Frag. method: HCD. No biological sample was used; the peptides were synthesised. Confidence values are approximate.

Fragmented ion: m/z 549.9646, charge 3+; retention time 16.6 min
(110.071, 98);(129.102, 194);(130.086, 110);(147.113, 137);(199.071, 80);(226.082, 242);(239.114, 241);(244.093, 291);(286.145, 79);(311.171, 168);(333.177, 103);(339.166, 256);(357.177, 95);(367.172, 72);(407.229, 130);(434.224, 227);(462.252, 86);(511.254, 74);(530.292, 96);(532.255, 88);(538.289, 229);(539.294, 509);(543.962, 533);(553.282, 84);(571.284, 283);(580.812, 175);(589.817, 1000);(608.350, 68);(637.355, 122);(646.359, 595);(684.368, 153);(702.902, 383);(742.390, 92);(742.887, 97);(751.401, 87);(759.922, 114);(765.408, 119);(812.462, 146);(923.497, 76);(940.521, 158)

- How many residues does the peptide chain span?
  Number of residues: 14.

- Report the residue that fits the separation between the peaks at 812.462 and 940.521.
  The two peaks differ by 128.059; this matches glutamine (Q), residue mass 128.059.

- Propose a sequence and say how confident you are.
  - ENLITHQKIHTGEK [very high, 99%]

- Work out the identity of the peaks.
  - y10^2+, 589.817
- y11^2+, 646.359
- precursor-H2O^3+, 543.962
- y9^2+, 539.294
- y12^2+, 702.902
- b2, 244.093
- y5, 571.284
- b3-H2O, 339.166
- b2-H2O, 226.082
- int TH, 239.114
- y4, 434.224
- y1-H2O, 129.102
- y10-H2O^2+, 580.812
- y8, 940.521
- y6, 684.368
- y7, 812.462
- y1, 147.113
- y11-H2O^2+, 637.355
- y13^2+, 759.922
- y1-NH3, 130.086
- y3, 333.177
- imm H, 110.071
- b13-H2O^2+ iso1, 742.887
- b3, 357.177
- b13-H2O^2+, 742.390
- y8-NH3^2+, 462.252
- y5^2+, 286.145
- y8-NH3, 923.497
- int THQ, 367.172

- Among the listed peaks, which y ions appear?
  y1, y3, y4, y5, y6, y7, y8, y9, y10, y11, y12 and y13.

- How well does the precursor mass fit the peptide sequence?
  Taking 549.9653 as the calculated m/z, the error equals -1.2 ppm.

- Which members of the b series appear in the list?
  b2 and b3.